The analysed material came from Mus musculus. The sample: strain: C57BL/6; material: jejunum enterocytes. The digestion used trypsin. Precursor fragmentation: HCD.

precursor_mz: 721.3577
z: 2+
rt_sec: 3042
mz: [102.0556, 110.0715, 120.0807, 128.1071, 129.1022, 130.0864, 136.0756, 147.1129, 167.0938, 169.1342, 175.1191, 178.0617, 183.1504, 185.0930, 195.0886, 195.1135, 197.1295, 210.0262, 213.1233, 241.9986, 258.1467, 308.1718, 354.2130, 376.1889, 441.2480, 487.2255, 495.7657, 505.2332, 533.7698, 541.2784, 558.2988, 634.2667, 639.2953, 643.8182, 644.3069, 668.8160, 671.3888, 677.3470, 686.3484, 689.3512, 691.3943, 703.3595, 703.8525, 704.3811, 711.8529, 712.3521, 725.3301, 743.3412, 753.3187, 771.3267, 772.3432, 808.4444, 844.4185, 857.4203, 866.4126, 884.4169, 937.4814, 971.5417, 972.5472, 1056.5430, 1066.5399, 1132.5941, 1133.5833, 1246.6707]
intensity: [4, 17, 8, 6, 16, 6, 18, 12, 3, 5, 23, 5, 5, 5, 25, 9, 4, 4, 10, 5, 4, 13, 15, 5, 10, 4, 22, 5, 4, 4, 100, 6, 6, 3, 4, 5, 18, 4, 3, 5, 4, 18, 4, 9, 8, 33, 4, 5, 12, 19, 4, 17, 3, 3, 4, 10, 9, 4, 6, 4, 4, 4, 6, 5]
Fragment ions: 102.0556 (imm E), 110.0715 (imm H), 128.1071 (a1+), 136.0756 (imm Y), 175.1191 (y1+), 195.1135 (b2-H2O+), 213.1233 (b2+), 376.1889 (b3+), 487.2255 (b4-H2O+), 505.2332 (b4+), 533.7698 (y9++), 541.2784 (y5-NH3+), 558.2988 (y5+), 634.2667 (b5+), 643.8182 (y11++), 671.3888 (y6+), 712.3521 (precursor-H2O++), 743.3412 (a6+), 753.3187 (b6-H2O+), 771.3267 (b6+), 808.4444 (y7+), 866.4126 (b7-H2O+), 884.4169 (b7+), 937.4814 (y8+), 1066.5399 (y9+)
Best candidate: [Acetyl]-LGYEEHIPGQTR
P(correct): 85%
Other candidates: anything else, 15%
Formula: C63H96N18O21; Theoretical neutral mass: 1440.6997 Da; Explained intensity: 56%; Backbone bonds with an ion: 8 of 11; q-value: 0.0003; From protein: Clustered mitochondria protein homolog (Cluh, Q5SW19); Protein positions: 344-355; Protein's organism: Mus musculus; Precursor neutral mass: 1440.701 Da